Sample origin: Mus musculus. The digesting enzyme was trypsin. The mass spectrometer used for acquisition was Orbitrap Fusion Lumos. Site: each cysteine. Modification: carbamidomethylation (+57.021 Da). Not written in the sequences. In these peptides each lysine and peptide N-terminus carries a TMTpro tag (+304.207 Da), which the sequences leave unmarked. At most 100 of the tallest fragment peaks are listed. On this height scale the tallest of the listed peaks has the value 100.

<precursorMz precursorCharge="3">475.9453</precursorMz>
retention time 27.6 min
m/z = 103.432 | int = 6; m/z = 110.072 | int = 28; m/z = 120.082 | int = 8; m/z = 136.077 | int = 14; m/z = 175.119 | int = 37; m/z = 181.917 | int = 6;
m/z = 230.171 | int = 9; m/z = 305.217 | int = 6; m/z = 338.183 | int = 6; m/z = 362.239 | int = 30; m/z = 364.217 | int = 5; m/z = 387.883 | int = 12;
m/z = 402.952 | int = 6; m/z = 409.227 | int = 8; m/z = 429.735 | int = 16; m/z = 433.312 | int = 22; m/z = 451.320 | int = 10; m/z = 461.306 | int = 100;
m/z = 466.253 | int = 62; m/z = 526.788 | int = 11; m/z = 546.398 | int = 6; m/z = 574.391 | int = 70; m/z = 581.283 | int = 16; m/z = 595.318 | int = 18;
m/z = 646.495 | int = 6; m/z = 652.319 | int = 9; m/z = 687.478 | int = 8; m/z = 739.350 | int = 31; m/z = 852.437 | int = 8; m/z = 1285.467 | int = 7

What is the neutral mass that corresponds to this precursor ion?
The neutral mass is 1424.814 Da, from (m/z − 1.00728) × 3.

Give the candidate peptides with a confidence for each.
{"GVLLSADGPHR": "99%"}

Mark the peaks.
b2 at 461.306, b3 at 574.391, y4 at 466.253, y1 at 175.119, y7 at 739.350, b1 at 362.239, imm H at 110.072, a2 at 433.312, y5 at 581.283, y6 at 652.319, y3 at 409.227, y8 at 852.437, b4 at 687.478, a3 at 546.398, intact tag at 305.217

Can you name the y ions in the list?
y1, y3, y4, y5, y6, y7 and y8.